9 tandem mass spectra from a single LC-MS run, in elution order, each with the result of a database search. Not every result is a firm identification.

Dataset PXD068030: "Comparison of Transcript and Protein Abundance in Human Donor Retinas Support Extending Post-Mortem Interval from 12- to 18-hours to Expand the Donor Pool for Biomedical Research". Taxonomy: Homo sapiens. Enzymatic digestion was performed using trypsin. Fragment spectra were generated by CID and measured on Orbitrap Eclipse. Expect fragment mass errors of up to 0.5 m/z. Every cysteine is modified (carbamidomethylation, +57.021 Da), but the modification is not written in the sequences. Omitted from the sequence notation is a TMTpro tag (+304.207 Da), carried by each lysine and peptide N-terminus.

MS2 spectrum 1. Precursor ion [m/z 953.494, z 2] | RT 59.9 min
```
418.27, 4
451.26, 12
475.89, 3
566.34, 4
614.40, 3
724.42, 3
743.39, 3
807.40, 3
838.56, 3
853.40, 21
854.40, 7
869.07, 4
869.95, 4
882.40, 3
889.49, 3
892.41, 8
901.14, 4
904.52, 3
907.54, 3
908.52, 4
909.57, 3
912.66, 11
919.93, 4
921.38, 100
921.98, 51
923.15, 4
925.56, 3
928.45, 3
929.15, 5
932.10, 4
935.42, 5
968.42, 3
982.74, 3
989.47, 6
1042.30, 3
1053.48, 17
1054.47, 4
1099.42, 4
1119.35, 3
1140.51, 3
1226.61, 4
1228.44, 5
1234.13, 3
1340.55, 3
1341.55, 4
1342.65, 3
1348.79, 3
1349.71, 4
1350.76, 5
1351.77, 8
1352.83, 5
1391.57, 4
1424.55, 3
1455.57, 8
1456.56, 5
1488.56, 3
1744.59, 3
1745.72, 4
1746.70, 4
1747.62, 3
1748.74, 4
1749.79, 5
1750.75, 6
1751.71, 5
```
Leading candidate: LM(+15.99)IEMDGTEN(+0.98)K
Estimated confidence: 0.99
Share of listed intensity explained: 47%
Backbone bonds with an ion: 8 of 10
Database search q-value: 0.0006
Taxon: Homo sapiens
Identified fragments: b1 418.27; y1 451.26; y2 566.34; b4 807.40; y5 853.40; y5 isotope 854.40; b5-NH3 921.38; y6 968.42; b6 1053.48; b6 isotope 1054.47; y7 1099.42; y8 1228.44; b9 1340.55; y9 1341.55; y9 isotope 1342.65; b10 1455.57; b10 isotope 1456.56; y10 1488.56

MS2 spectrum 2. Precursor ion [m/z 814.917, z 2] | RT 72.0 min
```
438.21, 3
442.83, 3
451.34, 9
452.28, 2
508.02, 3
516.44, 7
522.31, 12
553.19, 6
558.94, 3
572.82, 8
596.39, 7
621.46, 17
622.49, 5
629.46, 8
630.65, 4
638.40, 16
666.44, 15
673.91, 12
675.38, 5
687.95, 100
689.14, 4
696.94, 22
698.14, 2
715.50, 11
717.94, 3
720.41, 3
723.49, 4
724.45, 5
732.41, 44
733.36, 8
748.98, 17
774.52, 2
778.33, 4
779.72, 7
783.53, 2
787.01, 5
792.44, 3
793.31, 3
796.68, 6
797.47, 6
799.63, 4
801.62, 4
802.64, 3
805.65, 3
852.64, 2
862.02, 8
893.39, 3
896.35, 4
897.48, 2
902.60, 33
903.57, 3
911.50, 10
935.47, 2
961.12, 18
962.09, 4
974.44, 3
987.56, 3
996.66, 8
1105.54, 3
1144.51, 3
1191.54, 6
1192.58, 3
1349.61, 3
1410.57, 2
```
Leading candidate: ATQQPFDVSAFN
Estimated confidence: 0.60
Identified fragments: y4 438.21; b4-H2O 715.50; y8 896.35; y8 isotope 897.48; b8 1191.54; b8 isotope 1192.58; b10 1349.61

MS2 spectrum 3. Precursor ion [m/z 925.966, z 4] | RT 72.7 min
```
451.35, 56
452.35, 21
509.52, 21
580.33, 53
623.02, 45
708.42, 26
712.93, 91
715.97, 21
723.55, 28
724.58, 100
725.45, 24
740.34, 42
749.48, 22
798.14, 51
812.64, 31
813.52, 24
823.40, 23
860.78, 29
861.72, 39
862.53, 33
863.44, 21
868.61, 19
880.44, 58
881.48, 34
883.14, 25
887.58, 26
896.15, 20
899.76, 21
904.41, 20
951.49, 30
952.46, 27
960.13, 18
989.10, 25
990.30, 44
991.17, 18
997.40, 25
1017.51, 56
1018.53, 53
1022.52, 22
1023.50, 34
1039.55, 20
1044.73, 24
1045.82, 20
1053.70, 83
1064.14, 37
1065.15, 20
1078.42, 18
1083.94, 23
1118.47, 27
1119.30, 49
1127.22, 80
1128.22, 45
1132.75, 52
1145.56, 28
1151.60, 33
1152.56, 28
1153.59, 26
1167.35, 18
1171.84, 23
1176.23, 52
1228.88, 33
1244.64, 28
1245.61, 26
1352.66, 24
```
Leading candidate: QGGQGDGIQVNSQFQQEFPSLQAAGDQEK at M+1
Estimated confidence: 0.30
Runners-up: QGGQGDGIQVNSQFQQEFPSLQ(+0.98)AAGDQEK, probability 0.20; QGGQGDGIQVN(+0.98)SQFQQEFPSLQAAGDQEK, probability 0.15; QGGQGDGIQVNSQFQ(+0.98)QEFPSLQAAGDQEK, probability 0.05
Identified fragments (first sequence): y1 451.35; y1 isotope 452.35; y2 580.33; y3 708.42; y11^2+ 724.58; y12^2+ 798.14; y4 823.40; b14^2+ 860.78; y5 880.44; y5 isotope 881.48; b7 904.41; y6 951.49; b16^2+ 989.10; y15^2+ 990.30; b8 1017.51; y7 1022.52; b17-H2O^2+ 1044.73; b17^2+ 1053.70; y16^2+ 1064.14; b18^2+ 1127.22; b9 1145.56; y18^2+ 1171.84; y19^2+ 1228.88; b10 1244.64; b10 isotope 1245.61

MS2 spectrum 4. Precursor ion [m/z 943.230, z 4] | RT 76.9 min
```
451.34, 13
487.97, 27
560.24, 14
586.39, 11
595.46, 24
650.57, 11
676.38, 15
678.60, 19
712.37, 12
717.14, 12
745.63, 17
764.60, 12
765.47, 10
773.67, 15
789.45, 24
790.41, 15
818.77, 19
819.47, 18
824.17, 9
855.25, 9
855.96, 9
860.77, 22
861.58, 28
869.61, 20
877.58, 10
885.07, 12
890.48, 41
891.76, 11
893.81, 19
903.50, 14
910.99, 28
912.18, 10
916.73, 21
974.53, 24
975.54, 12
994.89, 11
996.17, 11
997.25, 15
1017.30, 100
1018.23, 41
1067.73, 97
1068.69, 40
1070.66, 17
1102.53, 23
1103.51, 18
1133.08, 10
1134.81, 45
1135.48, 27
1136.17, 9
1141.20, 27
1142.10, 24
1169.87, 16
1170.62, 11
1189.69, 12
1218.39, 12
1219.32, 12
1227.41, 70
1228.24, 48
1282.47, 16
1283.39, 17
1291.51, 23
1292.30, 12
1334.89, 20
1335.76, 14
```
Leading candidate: EGANINAQSQN(+0.98)GFTPLYMAAQEN(+0.98)HIDVVK
Estimated confidence: 0.75
Runners-up: EGANINAQSQN(+0.98)GFTPLYMAAQ(+0.98)ENHIDVVK, probability 0.10
The peaks do not settle the modification site.
Taxon: Homo sapiens
Identified fragments (first sequence): y1 451.34; b4 676.38; y15^3+ 678.60; y4 764.60; b5 789.45; b5 isotope 790.41; b14^2+ 869.61; y5 877.58; y21^3+ 890.48; b6 903.50; b7 or b16^2+ 974.53; y15^2+ 1017.30; y16^2+ 1067.73; b8 1102.53; b8 isotope 1103.51; y17^2+ 1141.20; y18^2+ 1169.87; b9 1189.69; y19^2+ 1227.41; y20^2+ 1291.51; y21^2+ 1334.89

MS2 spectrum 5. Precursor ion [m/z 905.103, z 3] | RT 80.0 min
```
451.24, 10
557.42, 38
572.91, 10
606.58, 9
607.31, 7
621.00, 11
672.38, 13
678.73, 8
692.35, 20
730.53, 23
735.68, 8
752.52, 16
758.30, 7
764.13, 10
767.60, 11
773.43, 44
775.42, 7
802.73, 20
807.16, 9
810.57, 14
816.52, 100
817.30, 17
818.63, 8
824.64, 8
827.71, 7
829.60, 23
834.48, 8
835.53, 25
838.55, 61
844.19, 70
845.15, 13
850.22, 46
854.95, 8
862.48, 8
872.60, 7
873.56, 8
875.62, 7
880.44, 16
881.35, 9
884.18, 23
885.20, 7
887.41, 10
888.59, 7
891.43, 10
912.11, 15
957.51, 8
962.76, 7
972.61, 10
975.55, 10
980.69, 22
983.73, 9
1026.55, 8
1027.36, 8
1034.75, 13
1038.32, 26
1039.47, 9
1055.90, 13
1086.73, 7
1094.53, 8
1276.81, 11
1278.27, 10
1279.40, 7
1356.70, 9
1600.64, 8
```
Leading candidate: LVRPEVDVMCTAFHDNEETF
Estimated confidence: 0.90
Share of listed intensity explained: 47%
Backbone bonds with an ion: 10 of 19
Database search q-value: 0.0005
Taxon: Homo sapiens
Identified fragments: b7^2+ 557.42; b9^2+ 672.38; b16^3+ 730.53; b10^2+ or b4-H2O 752.52; b17^3+ 773.43; b11^2+ 802.73; b18^3+ 816.52; b12-H2O^2+ 829.60; b12^2+ 838.55; b19^3+ 850.22; y7 891.43; b13^2+ 912.11; y16^2+ 972.61; b14^2+ or b6-H2O 980.69; y8 or b15^2+ 1038.32; y13 1600.64

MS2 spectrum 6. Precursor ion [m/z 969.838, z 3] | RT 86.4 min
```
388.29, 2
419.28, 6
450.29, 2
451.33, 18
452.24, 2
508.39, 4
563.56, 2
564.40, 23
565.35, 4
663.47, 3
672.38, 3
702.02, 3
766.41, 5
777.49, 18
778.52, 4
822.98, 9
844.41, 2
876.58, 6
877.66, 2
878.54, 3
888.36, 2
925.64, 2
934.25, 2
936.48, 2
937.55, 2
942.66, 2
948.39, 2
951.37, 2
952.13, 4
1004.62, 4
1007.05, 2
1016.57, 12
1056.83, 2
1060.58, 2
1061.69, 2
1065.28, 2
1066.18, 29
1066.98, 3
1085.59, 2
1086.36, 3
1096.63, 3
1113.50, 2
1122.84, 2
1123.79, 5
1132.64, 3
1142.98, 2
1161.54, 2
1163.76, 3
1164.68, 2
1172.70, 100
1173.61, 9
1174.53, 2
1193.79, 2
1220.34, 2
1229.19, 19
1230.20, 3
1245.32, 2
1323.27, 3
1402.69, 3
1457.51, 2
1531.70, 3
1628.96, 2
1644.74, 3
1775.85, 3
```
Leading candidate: NPGVGN(+0.98)GDDEAAELMQQVNVLK
Estimated confidence: 0.90
Share of listed intensity explained: 75%
Backbone bonds with an ion: 13 of 21
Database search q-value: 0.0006
Taxon: Homo sapiens
Identified fragments: b1 419.28; y1 451.33; y1 isotope 452.24; y2 564.40; y2 isotope 565.35; y3 663.47; b4 672.38; b12^2+ 702.02; b13^2+ 766.41; y4 777.49; y4 isotope 778.52; b14^2+ 822.98; b6 844.41; y5 876.58; y5 isotope 877.66; b15^2+ 888.36; y6 1004.62; b8 or b17^2+ 1016.57; b18^2+ 1066.18; y7 1132.64; b20^2+ 1172.70; b21^2+ 1229.19; y21^2+ 1245.32; b12 1402.69; b13 1531.70; b14 1644.74; b15 1775.85

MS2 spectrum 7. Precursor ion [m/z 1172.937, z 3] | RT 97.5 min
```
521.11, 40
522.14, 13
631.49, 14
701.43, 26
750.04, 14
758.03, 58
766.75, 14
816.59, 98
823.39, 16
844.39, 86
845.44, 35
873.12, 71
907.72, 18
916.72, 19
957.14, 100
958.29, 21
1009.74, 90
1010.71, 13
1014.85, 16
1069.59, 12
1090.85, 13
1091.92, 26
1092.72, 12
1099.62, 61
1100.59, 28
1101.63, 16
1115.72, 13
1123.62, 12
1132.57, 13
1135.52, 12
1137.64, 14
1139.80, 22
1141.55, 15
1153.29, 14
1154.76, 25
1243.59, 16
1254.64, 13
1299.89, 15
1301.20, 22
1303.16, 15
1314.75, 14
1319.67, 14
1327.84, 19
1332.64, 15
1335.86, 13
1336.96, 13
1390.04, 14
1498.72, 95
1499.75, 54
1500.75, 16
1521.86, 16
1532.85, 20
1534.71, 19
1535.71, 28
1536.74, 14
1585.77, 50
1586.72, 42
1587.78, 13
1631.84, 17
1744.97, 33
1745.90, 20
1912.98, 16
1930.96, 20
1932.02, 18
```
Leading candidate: ANNNIDALEASIVISVSPSAGSPSAPGSSMPIR at M+3
Estimated confidence: 0.25
Runners-up: AN(+0.98)NNIDALEASIVISVSPSAGSPSAPGSSMPIR at M+2, probability 0.20; ANN(+0.98)NIDALEASIVISVSPSAGSPSAPGSSMPIR at M+2, probability 0.20; ANNN(+0.98)IDALEASIVISVSPSAGSPSAPGSSMPIR at M+2, probability 0.20
The extra dalton could be deamidation or an isotope peak.
Taxon: Homo sapiens
Identified fragments (first sequence): b4-NH3 or y15^2+ 701.43; y16^2+ 750.04; y8 844.39; y8 isotope 845.44; y11 1099.62; y13 1243.59; y14 1314.75; b25^2+ 1335.86; y16 1498.72; y17 1585.77; y17 isotope 1586.72

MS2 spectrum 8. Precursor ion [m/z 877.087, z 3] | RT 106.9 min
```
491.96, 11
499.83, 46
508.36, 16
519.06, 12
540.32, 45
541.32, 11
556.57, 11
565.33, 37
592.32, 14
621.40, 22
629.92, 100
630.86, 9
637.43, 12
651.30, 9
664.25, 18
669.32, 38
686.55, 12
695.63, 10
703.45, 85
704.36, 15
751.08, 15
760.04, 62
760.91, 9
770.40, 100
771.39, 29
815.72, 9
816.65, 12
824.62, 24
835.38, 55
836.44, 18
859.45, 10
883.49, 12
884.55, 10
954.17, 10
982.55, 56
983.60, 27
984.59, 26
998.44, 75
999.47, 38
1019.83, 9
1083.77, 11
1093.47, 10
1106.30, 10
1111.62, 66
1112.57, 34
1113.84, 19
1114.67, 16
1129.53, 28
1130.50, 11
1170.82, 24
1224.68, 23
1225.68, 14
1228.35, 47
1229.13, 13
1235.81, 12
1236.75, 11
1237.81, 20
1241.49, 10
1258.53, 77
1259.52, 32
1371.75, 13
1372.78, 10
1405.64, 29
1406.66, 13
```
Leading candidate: N(+0.98)GDENYMEFLEVLTEHLDR
Estimated confidence: 0.85
Share of listed intensity explained: 77%
Backbone bonds with an ion: 14 of 18
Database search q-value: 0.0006
Taxon: Homo sapiens
Identified fragments: y8^2+ 491.96; y4 540.32; y4 isotope 541.32; y9^2+ 556.57; b3 592.32; b8^2+ 629.92; y5-H2O 651.30; y5 669.32; y11^2+ 686.55; b9^2+ 703.45; y12^2+ or b10-H2O^2+ 751.08; b10^2+ 760.04; y6 770.40; y6 isotope 771.39; y13^2+ 816.65; b11^2+ 824.62; b5 835.38; b5 isotope 836.44; y7 883.49; y8 982.55; y8 isotope 983.60; b6 998.44; b6 isotope 999.47; y16^2+ 1019.83; y9 1111.62; y9 isotope 1112.57; b7 1129.53; b7 isotope 1130.50; b17^2+ 1170.82; y10 1224.68; y10 isotope 1225.68; b18^2+ 1228.35; b8-NH3 1241.49; b8 1258.53; b8 isotope 1259.52; y11 1371.75; y11 isotope 1372.78; b9 1405.64; b9 isotope 1406.66

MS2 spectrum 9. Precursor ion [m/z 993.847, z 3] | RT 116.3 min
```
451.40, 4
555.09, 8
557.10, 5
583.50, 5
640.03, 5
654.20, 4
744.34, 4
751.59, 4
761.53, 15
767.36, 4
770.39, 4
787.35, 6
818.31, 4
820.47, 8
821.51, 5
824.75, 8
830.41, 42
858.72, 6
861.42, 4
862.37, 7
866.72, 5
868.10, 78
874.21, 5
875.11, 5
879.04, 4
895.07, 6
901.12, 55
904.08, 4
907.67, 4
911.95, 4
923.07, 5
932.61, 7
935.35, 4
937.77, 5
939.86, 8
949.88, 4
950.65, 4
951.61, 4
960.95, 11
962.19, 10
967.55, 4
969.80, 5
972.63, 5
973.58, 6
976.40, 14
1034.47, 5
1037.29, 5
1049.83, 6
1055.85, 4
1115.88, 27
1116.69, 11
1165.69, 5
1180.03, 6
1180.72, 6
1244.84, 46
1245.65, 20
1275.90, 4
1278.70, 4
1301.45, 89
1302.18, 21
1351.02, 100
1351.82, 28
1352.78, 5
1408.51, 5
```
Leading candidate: IFDEENILNELNDPLREEIVNF
Estimated confidence: 0.75
Identified fragments: b10^2+ 761.53; b12^2+ 875.11; b13^2+ 932.61; b6-H2O 1034.47; b16^2+ 1115.88; b7 1165.69; b18^2+ 1244.84; b8 1278.70; b19^2+ 1301.45; b20^2+ 1351.02